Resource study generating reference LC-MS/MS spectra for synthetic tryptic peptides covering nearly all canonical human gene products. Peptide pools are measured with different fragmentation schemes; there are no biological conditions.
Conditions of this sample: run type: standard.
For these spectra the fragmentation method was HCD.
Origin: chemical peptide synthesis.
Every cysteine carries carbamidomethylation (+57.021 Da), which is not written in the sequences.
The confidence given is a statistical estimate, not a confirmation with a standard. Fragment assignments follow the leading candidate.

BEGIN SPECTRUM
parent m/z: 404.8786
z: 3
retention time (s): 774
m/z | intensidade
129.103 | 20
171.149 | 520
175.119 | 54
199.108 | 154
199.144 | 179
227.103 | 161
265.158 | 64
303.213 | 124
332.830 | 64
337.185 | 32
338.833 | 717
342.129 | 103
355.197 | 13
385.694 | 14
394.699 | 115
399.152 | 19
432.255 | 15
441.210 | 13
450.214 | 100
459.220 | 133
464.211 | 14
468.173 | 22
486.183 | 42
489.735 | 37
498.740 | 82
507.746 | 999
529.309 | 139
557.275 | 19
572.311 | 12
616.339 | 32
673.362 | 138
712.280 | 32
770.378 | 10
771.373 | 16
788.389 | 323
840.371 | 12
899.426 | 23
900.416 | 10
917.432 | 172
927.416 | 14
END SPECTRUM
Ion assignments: y9²⁺ = 507.746, y9³⁺ = 338.833, a2 = 171.149, y7 = 788.389, b2 = 199.144, y8 = 917.432, internal PE = 227.103, internal PE-CO = 199.108, y4 = 529.309, y6 = 673.362, y8²⁺ = 459.220, y2 = 303.213, y7²⁺ = 394.699, internal PED = 342.129, y8-H2O²⁺ = 450.214, y9-H2O²⁺ = 498.740, y4²⁺ = 265.158, y1 = 175.119, internal PEDGS = 486.183, y6²⁺ = 337.185, y5 = 616.339, y8-H2O = 899.426, y10²⁺ = 557.275, internal PEDG = 399.152, y3 = 432.255, y7-H2O²⁺ = 385.694, internal PEK = 355.197, y7-H2O = 770.378
Proposed sequence: VVPEDGSPEKR
How sure: 99%
Chemical formula: C51H85N15O19; Theoretical neutral mass: 1211.6146 Da; Mass error: -0.5 ppm; Matched intensity: 94%; Neutral mass: 1211.614 Da